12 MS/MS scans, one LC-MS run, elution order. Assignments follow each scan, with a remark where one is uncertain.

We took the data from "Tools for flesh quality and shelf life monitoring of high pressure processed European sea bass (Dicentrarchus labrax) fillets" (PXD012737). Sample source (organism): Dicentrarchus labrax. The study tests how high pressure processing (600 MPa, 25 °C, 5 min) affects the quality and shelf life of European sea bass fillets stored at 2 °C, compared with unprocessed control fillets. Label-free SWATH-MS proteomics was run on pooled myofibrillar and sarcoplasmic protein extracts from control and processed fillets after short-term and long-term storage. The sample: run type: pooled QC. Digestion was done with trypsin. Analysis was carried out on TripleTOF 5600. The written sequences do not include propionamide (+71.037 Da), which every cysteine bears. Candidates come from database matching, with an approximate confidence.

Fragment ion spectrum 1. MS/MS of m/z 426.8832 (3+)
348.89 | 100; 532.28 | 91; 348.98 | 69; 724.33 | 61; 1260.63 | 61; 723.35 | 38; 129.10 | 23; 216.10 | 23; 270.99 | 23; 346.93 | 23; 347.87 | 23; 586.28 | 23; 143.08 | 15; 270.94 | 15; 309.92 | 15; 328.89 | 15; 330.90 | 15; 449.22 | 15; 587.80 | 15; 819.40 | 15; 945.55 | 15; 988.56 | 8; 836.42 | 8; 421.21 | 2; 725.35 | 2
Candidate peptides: {"NTGAVLHHGNMK": "strong, 90%"}
Annotated peaks:
y4: 449.22
y5: 586.28
y6: 723.35
y7: 836.42
y10^2: 532.28
b2: 216.10
y7-17: 819.40
precursor-17^3: 421.21

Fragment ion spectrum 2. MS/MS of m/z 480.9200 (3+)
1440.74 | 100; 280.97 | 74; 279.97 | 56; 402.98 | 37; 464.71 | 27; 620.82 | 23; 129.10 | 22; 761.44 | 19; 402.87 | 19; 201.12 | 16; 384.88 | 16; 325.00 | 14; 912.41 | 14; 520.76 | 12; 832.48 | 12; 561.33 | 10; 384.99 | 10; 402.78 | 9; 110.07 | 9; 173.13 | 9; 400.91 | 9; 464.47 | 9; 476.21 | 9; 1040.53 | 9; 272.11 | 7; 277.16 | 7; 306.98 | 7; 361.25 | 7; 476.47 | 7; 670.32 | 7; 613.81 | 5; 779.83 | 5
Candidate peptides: {"TVTVKEDDIHQR": "strong, 90%"}
Annotated peaks:
y4^2: 277.16
y7: 912.41
y8: 1040.53
y8^2: 520.76
y10^2: 620.82
b2: 201.12
a2: 173.13
precursor: 1440.74
H immonium: 110.07

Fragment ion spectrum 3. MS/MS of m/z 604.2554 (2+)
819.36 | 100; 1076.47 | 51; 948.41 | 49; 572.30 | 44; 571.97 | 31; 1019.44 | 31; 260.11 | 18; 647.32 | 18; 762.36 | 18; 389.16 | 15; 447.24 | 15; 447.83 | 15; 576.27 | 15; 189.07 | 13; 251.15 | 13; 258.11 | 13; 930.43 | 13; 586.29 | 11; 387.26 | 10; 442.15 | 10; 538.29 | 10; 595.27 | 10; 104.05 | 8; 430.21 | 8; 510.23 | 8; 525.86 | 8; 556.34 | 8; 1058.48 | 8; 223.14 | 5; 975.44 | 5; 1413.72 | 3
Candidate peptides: {"MGAEGDAENWK": "very strong, 99%"}
Annotated peaks:
y5: 647.32
y7: 819.36
y8: 948.41
y9: 1019.44
y9^2: 510.23
y10: 1076.47
b2: 189.07
b3: 260.11
y3-17: 430.21

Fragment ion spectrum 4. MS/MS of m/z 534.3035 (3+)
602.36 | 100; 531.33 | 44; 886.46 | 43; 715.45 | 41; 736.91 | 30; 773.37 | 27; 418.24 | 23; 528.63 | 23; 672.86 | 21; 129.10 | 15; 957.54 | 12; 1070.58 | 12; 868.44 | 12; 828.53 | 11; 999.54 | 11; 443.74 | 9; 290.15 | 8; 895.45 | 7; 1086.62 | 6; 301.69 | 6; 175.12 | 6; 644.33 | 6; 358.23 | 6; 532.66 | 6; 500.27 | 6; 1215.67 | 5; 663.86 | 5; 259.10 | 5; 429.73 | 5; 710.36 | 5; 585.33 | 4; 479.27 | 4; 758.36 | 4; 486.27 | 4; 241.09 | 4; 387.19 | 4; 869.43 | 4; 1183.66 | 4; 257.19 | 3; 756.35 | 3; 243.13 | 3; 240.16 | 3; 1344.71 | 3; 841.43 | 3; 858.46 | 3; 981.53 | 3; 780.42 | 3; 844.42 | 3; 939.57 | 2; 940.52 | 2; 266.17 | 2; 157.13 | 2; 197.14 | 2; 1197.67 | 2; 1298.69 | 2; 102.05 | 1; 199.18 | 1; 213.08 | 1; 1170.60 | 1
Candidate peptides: {"WITPPGSFIALKDR": "very weak, 30%", "WITPPGSIFALKDR": "very weak, 25%"}
The peaks leave doubt about the order of one residue pair.
Annotated peaks (first sequence):
y1: 175.12
y2: 290.15
y3: 418.24
y4: 531.33
y4^2: 266.17
y5: 602.36
y5^2: 301.69
y6: 715.45
y6^2: 358.23
b8: 886.46
b9: 999.54
b10: 1070.58
b11: 1183.66
y5-17: 585.33
y10-17: 1086.62
b8-18: 868.44
b9-18: 981.53
precursor-17^3: 528.63

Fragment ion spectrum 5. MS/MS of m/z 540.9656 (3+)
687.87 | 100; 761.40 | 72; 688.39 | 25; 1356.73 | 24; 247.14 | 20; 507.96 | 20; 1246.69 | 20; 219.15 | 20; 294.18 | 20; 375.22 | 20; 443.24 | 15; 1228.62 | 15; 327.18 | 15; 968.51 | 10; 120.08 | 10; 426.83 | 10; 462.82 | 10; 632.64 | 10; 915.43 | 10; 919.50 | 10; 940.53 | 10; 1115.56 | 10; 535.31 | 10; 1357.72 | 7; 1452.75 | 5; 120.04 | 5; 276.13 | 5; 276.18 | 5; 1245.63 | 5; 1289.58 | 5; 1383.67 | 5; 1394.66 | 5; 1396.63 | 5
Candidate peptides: {"VFQGNRPTNSIIFK": "strong, 90%"}
Annotated peaks:
y2: 294.18
y11: 1246.69
y12^2: 687.87
y13^2: 761.40
b2: 247.14
y12-18: 1356.73
y12-17: 1357.72
a2: 219.15
F immonium: 120.08

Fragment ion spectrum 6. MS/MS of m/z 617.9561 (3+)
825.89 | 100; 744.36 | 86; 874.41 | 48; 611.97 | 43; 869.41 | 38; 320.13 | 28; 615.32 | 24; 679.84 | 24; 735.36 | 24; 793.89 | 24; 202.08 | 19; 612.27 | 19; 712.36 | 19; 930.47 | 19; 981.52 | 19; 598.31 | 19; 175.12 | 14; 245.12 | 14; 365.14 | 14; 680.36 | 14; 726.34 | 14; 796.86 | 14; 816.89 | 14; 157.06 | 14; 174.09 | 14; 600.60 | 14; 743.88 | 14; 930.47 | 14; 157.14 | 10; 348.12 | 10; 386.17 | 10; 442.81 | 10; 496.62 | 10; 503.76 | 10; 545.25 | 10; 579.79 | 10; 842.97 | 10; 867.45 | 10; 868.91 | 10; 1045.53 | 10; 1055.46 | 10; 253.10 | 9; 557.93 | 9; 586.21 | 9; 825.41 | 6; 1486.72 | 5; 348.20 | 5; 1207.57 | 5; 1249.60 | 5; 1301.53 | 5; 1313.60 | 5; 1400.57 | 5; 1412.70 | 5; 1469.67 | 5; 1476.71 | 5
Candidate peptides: {"NSYEEALDHLETM[Oxidation]KR": "strong, 95%"}
Annotated peaks:
y1: 175.12
y7: 930.47
y8: 1045.53
y9^2: 579.79
y10^2: 615.32
y11^2: 679.84
y12^2: 744.36
y13^2: 825.89
y14^2: 869.41
b2: 202.08
b3: 365.14
y12-64^2: 712.36
y12-18^2: 735.36
y13-64^2: 793.89
y13-18^2: 816.89
b3-17: 348.12
a2: 174.09
precursor-17^3: 612.27

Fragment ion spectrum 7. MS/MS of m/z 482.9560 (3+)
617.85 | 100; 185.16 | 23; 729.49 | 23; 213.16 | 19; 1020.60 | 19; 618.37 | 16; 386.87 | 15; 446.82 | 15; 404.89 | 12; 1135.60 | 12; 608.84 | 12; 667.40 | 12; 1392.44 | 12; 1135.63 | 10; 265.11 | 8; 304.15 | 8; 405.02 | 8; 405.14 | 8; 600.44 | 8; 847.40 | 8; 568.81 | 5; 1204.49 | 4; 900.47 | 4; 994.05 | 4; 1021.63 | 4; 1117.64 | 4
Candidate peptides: {"LVVDGAYEVIKLK": "very strong, 99%"}
Annotated peaks:
y5: 600.44
y6: 729.49
y9: 1020.60
y10: 1135.63
y11^2: 617.85
y12^2: 667.40
b2: 213.16
y10-18: 1117.64
y11-18^2: 608.84
a2: 185.16

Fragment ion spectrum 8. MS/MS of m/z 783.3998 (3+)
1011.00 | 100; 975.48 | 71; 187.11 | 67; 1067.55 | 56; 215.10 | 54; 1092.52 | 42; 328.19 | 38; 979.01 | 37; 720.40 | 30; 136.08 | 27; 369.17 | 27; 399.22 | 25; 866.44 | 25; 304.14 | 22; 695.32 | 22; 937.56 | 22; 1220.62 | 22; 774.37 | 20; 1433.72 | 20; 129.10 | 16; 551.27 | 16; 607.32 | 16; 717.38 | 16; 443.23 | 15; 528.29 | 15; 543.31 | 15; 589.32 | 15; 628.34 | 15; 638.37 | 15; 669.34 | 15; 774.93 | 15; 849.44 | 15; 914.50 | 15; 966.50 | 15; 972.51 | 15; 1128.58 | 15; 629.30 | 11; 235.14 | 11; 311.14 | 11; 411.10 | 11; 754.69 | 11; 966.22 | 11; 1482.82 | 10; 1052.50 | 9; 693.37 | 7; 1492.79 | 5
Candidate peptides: {"DVLASMGQLNVKNEELEAM[Oxidation]IK": "very strong, 99%"}
Annotated peaks:
y5: 607.32
y6: 720.40
y7: 849.44
y9: 1092.52
y10: 1220.62
y12: 1433.72
y12^2: 717.38
y15^2: 866.44
y17^2: 975.48
y18^2: 1011.00
y19^2: 1067.55
b2: 215.10
b3: 328.19
b4: 399.22
b11: 1128.58
y5-64: 543.31
y13-64: 1482.82
y18-64^2: 979.01

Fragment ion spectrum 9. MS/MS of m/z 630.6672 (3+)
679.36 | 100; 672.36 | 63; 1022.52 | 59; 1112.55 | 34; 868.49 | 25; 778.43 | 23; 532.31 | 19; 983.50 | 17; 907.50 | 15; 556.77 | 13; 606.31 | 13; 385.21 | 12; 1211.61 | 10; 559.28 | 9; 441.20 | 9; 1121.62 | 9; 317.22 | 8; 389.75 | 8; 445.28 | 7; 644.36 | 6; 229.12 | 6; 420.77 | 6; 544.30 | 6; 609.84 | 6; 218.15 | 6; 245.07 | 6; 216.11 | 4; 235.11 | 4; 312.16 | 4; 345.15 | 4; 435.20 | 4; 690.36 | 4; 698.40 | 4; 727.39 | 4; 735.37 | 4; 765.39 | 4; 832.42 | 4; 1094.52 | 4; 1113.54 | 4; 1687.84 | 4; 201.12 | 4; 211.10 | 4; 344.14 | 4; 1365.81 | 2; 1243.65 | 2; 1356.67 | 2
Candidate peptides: {"KVDSELPVDEVFSQVAK": "very strong, 99%"}
Annotated peaks:
y2: 218.15
y3: 317.22
y4: 445.28
y5: 532.31
y7: 778.43
y8: 907.50
y9: 1022.52
b5: 559.28
b6: 672.36
b7^2: 385.21
b8: 868.49
b9: 983.50
b10: 1112.55
b10^2: 556.77
b11: 1211.61
b11^2: 606.31
y2-17: 201.12
y14-18^2: 765.39
b10-18: 1094.52
a6: 644.36
int(EV): 229.12
int(FS): 235.11
int(PVD): 312.16

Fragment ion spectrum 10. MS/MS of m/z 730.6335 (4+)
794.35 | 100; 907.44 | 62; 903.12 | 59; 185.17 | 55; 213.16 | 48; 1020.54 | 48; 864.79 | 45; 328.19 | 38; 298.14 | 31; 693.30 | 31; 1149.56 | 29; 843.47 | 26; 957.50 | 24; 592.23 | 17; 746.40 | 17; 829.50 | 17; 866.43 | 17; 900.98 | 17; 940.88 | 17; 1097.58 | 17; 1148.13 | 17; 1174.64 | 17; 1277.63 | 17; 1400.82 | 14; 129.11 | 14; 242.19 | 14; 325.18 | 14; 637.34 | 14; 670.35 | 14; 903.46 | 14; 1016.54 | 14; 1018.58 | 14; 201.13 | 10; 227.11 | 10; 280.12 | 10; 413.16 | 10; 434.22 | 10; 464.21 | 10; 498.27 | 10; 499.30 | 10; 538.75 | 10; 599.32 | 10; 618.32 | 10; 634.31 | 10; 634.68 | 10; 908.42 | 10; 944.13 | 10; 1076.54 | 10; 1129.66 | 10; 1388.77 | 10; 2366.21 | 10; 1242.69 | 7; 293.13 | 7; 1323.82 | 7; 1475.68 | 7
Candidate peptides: {"VLDPEATGTIKKEFLQELLTTQCDR": "strong, 90%"}
Annotated peaks:
y5: 693.30
y6: 794.35
y7: 907.44
y9: 1149.56
y10: 1277.63
y18^2: 1097.58
y20: 2366.21
y22^3: 864.79
y23^3: 903.12
b2: 213.16
b3: 328.19
b9-18: 866.43
a2: 185.17
int(PE): 227.11

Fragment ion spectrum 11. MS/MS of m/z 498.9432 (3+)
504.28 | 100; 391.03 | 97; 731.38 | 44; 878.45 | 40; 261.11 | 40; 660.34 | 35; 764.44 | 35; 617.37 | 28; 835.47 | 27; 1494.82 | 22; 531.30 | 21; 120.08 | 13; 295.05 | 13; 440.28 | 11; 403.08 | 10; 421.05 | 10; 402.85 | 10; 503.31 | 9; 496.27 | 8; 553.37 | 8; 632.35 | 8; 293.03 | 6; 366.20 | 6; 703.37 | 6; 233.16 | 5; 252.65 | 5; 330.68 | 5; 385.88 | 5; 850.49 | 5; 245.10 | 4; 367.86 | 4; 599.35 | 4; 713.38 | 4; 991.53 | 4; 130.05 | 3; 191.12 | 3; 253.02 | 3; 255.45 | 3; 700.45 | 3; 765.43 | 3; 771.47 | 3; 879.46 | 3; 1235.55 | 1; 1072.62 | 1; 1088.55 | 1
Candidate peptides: {"RLNFEAFLPM[Oxidation]LK": "strong, 90%"}
Annotated peaks:
y4: 504.28
y4^2: 252.65
y5: 617.37
y6: 764.44
y7: 835.47
b4: 531.30
b5: 660.34
b6: 731.38
b7: 878.45
b8: 991.53
b8^2: 496.27
y5-64: 553.37
y7-64: 771.47
b6-18: 713.38
a4: 503.31
a5: 632.35
int(PM[Oxidation]): 245.10
F immonium: 120.08

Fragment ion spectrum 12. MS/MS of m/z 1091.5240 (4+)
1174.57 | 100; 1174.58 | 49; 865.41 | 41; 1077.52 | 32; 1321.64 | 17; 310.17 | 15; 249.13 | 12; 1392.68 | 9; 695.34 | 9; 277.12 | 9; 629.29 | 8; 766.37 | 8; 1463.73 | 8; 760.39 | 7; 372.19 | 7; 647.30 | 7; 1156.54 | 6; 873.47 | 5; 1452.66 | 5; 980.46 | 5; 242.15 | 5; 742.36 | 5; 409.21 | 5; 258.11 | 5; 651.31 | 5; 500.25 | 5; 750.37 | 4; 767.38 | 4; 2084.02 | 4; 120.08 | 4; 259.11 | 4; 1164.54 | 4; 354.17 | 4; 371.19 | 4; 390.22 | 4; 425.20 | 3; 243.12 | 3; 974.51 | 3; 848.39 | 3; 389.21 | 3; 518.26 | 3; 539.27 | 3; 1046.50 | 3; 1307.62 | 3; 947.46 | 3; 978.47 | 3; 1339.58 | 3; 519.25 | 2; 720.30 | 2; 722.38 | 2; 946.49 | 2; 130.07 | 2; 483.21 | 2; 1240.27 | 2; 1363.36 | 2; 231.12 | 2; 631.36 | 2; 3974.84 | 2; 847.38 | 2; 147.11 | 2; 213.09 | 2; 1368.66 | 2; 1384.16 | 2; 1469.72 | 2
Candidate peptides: {"EFLQELLTTQCDRFSAEEIKNM[Oxidation]WAAFPPDVAGNVDYK": "strong, 90%"}
Annotated peaks:
y1: 147.11
y2: 310.17
y3: 425.20
y6: 695.34
y7: 766.37
y9: 980.46
y10: 1077.52
y10^2: 539.27
y11: 1174.57
y12: 1321.64
y13: 1392.68
y14: 1463.73
b2: 277.12
b4: 518.26
b5: 647.30
b6: 760.39
b7: 873.47
b8: 974.51
y11-18: 1156.54
b2-18: 259.11
b3-18: 372.19
b4-18: 500.25
b5-18: 629.29
b6-18: 742.36
a2: 249.13
int(LQ): 242.15
int(QE): 258.11
int(LQE): 371.19
int(PPDV): 409.21
F immonium: 120.08